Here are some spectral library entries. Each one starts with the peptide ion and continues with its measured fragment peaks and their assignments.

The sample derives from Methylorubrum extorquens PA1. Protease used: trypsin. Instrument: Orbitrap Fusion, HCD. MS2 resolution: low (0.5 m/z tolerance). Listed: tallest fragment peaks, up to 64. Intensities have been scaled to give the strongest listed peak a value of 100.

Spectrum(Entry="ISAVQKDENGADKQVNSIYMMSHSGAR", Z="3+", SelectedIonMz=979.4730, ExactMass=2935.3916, mz=[240.11, 254.09, 272.11, 343.17, 372.06, 500.17, 527.36, 568.05, 614.29, 615.37, 683.51, 686.79, 694.12, 695.43, 734.22, 742.86, 745.44, 751.85, 778.52, 783.67, 784.82, 792.16, 793.87, 840.01, 849.36, 851.16, 854.70, 858.71, 876.43, 878.05, 889.40, 893.46, 896.65, 900.76, 901.53, 912.88, 913.62, 916.64, 920.99, 930.75, 937.82, 941.85, 942.91, 949.56, 970.63, 974.16, 975.00, 985.50, 1033.81, 1034.98, 1039.50, 1040.52, 1098.55, 1128.84, 1152.56, 1155.52, 1156.21, 1211.52, 1219.86, 1240.39, 1274.46, 1275.37, 1354.71, 1452.77], intensity=[24, 31, 31, 32, 24, 24, 18, 18, 38, 23, 19, 20, 21, 41, 18, 31, 23, 22, 26, 38, 22, 27, 20, 23, 35, 22, 27, 19, 20, 25, 48, 20, 26, 39, 37, 33, 22, 19, 17, 18, 19, 59, 25, 19, 19, 100, 18, 22, 21, 18, 65, 33, 21, 18, 19, 35, 32, 25, 55, 17, 36, 46, 49, 18], assignment=["", "b3-H2O", "b3", "", "b7^2 or y4-H2O", "", "y5", "", "y6", "", "", "", "", "", "", "b14^2", "y7", "", "", "", "", "", "", "", "b16^2", "", "", "", "y8", "", "y24^3", "", "", "", "", "y16^2 or y25^3", "", "", "", "", "", "y26^3", "", "b18^2", "", "", "", "b9", "y19^2", "", "y9", "y9+i", "", "", "y10", "y21^2", "", "b12-NH3", "y22^2", "", "b23^2", "", "", "y13"])
Chance of being right: 0.99

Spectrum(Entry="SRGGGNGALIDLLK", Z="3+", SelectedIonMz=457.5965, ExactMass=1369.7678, mz=[129.22, 130.18, 136.08, 147.12, 148.65, 157.15, 175.02, 185.83, 199.27, 215.12, 227.15, 229.03, 241.69, 242.88, 260.17, 261.05, 261.96, 271.24, 276.05, 284.29, 285.06, 286.07, 293.68, 301.10, 302.14, 306.74, 318.97, 320.12, 342.08, 343.11, 373.12, 413.54, 430.99, 432.17, 433.18, 440.97, 442.77, 446.76, 453.19, 455.27, 482.17, 488.33, 489.53, 491.46, 495.52, 510.13, 529.19, 558.21, 586.33, 587.20, 599.47, 601.47, 602.42, 612.24, 621.34, 629.40, 640.26, 657.48, 658.48, 713.61, 714.49, 715.54, 725.37, 770.49], intensity=[34, 11, 28, 24, 11, 18, 9, 14, 28, 14, 15, 21, 21, 11, 21, 9, 16, 22, 11, 17, 10, 10, 17, 15, 26, 34, 54, 21, 67, 31, 28, 9, 13, 36, 9, 16, 9, 9, 13, 32, 18, 52, 20, 10, 16, 12, 23, 14, 100, 20, 10, 93, 37, 16, 9, 14, 28, 59, 20, 9, 63, 10, 15, 10], assignment=["y1-H2O", "", "", "y1", "", "", "", "", "", "", "b2-NH3", "", "", "", "y2", "", "", "", "", "", "", "", "b7^2", "b3", "", "", "", "", "", "", "", "", "", "", "", "", "", "", "", "", "", "y4", "", "", "", "", "b6", "", "b7", "b7+i", "", "y5", "y5+i", "", "", "", "", "", "", "", "y6", "y6+i", "", "b9"])
Chance of being right: 0.99